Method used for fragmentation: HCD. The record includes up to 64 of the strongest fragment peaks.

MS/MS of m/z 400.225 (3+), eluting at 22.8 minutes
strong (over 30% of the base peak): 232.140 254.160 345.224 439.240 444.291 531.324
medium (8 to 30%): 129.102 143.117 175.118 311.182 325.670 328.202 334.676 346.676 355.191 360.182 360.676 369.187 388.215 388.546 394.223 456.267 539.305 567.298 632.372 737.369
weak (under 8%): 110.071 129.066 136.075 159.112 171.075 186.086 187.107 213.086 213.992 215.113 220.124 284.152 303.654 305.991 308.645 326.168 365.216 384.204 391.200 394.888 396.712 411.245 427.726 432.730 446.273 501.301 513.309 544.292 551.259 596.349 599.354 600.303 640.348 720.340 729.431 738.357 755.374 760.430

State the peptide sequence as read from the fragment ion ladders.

From precursor m/z 400.225 and charge 3+, the neutral mass comes to 1197.653 Da.

Beginning at water plus a proton (19.018), read the y ions from the C-terminus:
y1 175.118: +156.100 = R
y2 232.140: +57.022 = G
y3 345.224: +113.084 = L/I
y4 444.291: +99.067 = V
y5 531.324: +87.033 = S
y6 632.372: +101.048 = T
y7 760.430: +128.058 = Q
Delta (MH+ - last y): 438.23 = a gap (residues unknown)

b series from the N-terminal end, starting value H+ (1.007):
b2 254.160: +253.153 = perhaps P + R (order unknown)
b3 311.182: +57.022 = G
b4 439.240: +128.058 = Q
b5 567.298: +128.058 = Q
b7 755.374: +188.076 = perhaps G + M, or S + T (order unknown)

So far the sequence reads <gap 253.153>GQQTSVLGR, with masses in place of the unread parts. Read L as L or I.

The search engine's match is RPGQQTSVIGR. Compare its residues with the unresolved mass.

253.153 Da is RP, whose residues add up to 253.154.
Its calculated mass is 1197.658 Da, and the precursor gives 1197.653.

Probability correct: 0.99
What each peak is: 159.11 -> int(SV-28) | 175.12 -> y1 | 186.09 -> int(GQ) | 187.11 -> int(SV) | 215.11 -> y2-17 | 220.12 -> b4^2 | 232.14 -> y2 | 254.16 -> b2 | 284.15 -> b5^2 | 311.18 -> b3 | 325.67 -> b6-18^2 | 334.68 -> b6^2 | 345.22 -> y3 | 369.19 -> b7-18^2 | 394.22 -> precursor-18^3 | 411.25 -> a4 | 427.73 -> b8^2 | 439.24 -> b4 | 444.29 -> y4 | 513.31 -> y5-18 | 531.32 -> y5 | 539.31 -> a5 | 567.30 -> b5 | 632.37 -> y6 | 737.37 -> b7-18 | 738.36 -> b7-17 | 755.37 -> b7 | 760.43 -> y7